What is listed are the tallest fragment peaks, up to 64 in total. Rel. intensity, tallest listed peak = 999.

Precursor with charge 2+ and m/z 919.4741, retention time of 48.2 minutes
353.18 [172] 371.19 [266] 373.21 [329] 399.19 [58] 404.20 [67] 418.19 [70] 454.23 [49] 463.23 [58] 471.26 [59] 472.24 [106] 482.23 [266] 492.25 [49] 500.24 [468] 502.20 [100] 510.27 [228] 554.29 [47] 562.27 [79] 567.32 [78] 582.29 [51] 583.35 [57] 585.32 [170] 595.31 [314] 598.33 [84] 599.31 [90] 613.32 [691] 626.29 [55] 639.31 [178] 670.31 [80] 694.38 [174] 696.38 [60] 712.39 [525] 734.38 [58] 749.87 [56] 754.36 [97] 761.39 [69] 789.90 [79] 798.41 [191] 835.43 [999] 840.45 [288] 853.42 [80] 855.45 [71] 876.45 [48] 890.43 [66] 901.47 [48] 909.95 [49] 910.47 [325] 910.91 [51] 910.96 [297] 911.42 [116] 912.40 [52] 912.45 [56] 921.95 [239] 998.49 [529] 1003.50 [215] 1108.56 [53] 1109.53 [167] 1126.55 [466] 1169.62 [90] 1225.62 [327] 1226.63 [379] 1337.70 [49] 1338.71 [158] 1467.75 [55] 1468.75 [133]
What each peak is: 373.21 y3 +PEK; 510.27 y4 +H; 639.31 y5 +E; 835.43 y7 +PV; 998.49 y8 +Y; 1126.55 y9 +Q; 1225.62 y10 +V; 1338.71 y11 +L; 1467.75 y12 +E; 734.38 y12^2; 798.41 y13^2 +Q; 371.19 b3 +ELQ; 500.24 b4 +E; 613.32 b5 +L; 712.39 b6 +V; 840.45 b7 +Q; 1003.50 b8 +Y; 492.25 y4-H2O; 1109.53 y9-NH3; 789.90 y13-NH3^2; 353.18 b3-H2O; 482.23 b4-H2O; 595.31 b5-H2O; 694.38 b6-H2O; 472.24 a4; 910.47 prec-H2O^2; 910.96 prec-NH3^2; 463.23 internal PVEH; 1226.63 y10 isotope
Possible identities:
#1 ELQELVQYPVEHPEK [confident]
Chemical formula: C83H128N20O27 | Calculated monoisotopic mass: 1836.9258 Da | Error: +4.3 ppm | Intensity explained: 76% | Backbone bonds with an ion: 10 of 14 | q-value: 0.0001

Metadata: The sample was sourced from Adineta vaga. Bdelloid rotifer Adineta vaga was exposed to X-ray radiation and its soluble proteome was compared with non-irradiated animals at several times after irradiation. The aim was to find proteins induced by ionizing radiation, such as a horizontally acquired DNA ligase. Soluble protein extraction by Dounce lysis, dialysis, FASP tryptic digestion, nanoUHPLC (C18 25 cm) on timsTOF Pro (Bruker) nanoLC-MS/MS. Conditions of this sample: material: whole animal soluble protein extract. Proteolysis: trypsin. MS/MS acquired on timsTOF Pro.